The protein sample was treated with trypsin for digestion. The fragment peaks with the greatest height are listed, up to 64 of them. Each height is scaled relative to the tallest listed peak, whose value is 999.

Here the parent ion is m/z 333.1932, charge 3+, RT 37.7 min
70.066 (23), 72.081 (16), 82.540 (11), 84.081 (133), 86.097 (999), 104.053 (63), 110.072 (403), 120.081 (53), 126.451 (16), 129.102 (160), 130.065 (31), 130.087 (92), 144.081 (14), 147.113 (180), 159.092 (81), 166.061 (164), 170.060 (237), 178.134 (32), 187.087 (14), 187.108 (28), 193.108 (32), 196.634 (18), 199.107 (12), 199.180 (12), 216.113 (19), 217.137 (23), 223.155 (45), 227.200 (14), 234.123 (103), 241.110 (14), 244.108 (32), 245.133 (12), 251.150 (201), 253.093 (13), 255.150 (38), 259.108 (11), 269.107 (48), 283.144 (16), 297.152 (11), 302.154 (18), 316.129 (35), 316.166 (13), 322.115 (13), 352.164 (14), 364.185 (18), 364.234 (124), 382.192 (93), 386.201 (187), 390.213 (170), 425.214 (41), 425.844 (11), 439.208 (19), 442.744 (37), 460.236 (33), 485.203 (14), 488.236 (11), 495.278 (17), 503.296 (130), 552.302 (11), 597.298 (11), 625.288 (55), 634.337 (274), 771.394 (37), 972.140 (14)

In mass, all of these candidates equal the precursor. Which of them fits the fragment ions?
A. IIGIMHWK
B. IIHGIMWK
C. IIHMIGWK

Final answer: C, IIHMIGWK.

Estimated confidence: firm, 99%
Identified fragments:
ion	m/z
y1	147.113
y3	390.213
y4	503.296
y5	634.337
y6	771.394
y6(2+)	386.201
y7(2+)	442.744
b3	364.234
b4	495.278
y1-H2O	129.102
y1-NH3	130.087
y2-NH3	316.166
a2	199.180
internal GW-CO	216.113
internal MI-CO	217.137
internal IH-CO	223.155
internal HM-CO	241.110
internal GW	244.108
internal MI	245.133
internal IH	251.150
internal HM	269.107
internal MIG	302.154
internal IHM	382.192
internal HMIG	439.208
imm. K-NH3	84.081
imm. L/I	86.097
imm. M	104.053
imm. H	110.072
imm. W	159.092